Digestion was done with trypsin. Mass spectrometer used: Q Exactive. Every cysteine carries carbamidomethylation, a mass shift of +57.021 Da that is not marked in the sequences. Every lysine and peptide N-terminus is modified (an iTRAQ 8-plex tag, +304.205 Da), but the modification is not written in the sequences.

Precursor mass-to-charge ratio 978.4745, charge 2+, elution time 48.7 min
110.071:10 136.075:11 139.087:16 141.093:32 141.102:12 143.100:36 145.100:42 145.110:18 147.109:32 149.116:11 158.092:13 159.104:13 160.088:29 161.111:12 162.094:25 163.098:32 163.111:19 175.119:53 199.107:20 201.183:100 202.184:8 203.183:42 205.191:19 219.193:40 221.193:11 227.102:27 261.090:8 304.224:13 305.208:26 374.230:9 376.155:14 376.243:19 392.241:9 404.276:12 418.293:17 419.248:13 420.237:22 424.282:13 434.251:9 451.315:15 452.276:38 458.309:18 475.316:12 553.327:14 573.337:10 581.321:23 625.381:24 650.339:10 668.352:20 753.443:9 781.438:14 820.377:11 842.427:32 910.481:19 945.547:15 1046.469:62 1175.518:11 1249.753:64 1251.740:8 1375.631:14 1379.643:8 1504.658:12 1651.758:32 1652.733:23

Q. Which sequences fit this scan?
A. FESLEPEMNNQASR, near certain, 99%

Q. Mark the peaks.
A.
158.092,y1-NH3
175.119,y1
424.282,a1
452.276,b1
553.327,a2
581.321,b2
650.339,b3-H2O
668.352,b3
753.443,a4
781.438,b4
820.377,y7
910.481,b5
1046.469,y9
1175.518,y10
1375.631,y12
1504.658,y13

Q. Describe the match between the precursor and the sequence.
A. Theory gives m/z 978.4753; the error is then -0.9 ppm.

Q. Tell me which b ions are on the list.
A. b1, b2, b3, b4 and b5.